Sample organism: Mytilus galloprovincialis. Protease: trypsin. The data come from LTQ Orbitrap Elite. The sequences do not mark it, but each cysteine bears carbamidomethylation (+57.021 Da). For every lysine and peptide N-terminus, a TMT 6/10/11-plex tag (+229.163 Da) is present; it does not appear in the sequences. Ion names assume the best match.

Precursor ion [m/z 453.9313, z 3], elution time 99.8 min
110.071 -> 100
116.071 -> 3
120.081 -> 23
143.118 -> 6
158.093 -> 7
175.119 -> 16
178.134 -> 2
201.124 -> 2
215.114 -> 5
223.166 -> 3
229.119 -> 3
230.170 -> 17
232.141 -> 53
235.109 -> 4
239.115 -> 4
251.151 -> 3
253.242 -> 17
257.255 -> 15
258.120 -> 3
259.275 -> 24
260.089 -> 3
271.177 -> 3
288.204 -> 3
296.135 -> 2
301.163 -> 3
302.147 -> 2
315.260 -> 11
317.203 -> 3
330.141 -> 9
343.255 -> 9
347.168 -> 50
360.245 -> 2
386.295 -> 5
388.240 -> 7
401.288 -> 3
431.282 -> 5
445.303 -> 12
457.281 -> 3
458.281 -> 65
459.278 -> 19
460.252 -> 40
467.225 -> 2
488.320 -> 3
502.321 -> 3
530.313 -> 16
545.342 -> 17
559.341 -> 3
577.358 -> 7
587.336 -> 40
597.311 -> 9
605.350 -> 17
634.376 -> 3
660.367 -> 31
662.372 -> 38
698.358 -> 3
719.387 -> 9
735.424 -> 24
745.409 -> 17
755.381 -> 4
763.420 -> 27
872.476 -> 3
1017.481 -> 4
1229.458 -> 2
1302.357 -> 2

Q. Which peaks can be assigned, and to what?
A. 175.119: y1 +R, 288.204: y2 +I, 401.288: y3 +I, 488.320: y4 +S, 545.342: y5 +G, 660.367: y6 +D, 317.203: b1 +S, 388.240: b2 +A, 459.278: b3 +A, 530.313: b4 +A, 587.336: b5 +G, 872.476: b8 +IDG, 158.093: y1-17, 271.177: y2-17, 360.245: a2, 431.282: a3, 502.321: a4, 559.341: a5, 260.089: internal DGS, 230.170: tag ion

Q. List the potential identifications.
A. SAAAGIDGSIIR
Estimated probability: 0.99
Close rivals: none

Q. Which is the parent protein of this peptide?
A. Uncharacterized protein (MGAL_10B001404, A0A8B6CWY0), residues 285 to 296.

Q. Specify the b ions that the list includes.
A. b1, b2, b3, b4, b5 and b8.

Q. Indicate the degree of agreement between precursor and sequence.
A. By calculation the m/z is 453.9313, which means an error of 0.0 ppm.

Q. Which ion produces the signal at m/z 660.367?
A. The peak at m/z 660.367 is y6: the last 6 residues (DGSIIR), charge 1+.